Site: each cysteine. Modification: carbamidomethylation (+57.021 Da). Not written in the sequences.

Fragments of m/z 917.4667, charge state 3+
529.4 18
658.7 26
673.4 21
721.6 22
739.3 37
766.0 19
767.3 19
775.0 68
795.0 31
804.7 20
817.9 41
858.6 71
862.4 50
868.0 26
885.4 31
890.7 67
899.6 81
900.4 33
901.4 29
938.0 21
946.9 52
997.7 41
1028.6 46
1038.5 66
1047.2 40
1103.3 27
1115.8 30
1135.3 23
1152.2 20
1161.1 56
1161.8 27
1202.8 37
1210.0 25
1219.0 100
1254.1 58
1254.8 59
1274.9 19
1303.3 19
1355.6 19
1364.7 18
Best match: NHEEEVKGLQAQ(deam)IASSGLTVEVDAPK
ID confidence: about even, 40%
Other candidates: NHEEEVKGLQ(deam)AQIASSGLTVEVDAPK - less likely, 30%; N(deam)HEEEVKGLQAQIASSGLTVEVDAPK - less likely, 20%
Protein match: Keratin, type I cytoskeletal 18 (KRT18, P05783)
What each peak is, assuming the first: {"529.4": "y5", "658.7": "y6", "858.6": "y8", "1028.6": "y10", "1115.8": "y11", "1202.8": "y12", "1364.7": "b12", "739.3": "b13^2+", "775.0": "b14^2+", "862.4": "b16^2+", "890.7": "b17^2+", "997.7": "b19^2+", "1047.2": "b20^2+", "1161.1": "b22^2+", "1219.0": "b23^2+", "1254.1": "b24^2+", "721.6": "b6-NH3", "766.0": "b14-H2O^2+", "1152.2": "b22-H2O^2+", "1210.0": "b23-H2O^2+"}

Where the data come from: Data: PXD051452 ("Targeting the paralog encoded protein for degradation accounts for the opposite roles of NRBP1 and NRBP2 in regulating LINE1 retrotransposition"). The sample comes from Homo sapiens. Sample details: strain: MCF-7; material: cells; extract: immunoprecipitate, in-gel trypsin digest. Enzymatic digestion was performed using trypsin. MS2 resolution: low (0.5 m/z tolerance).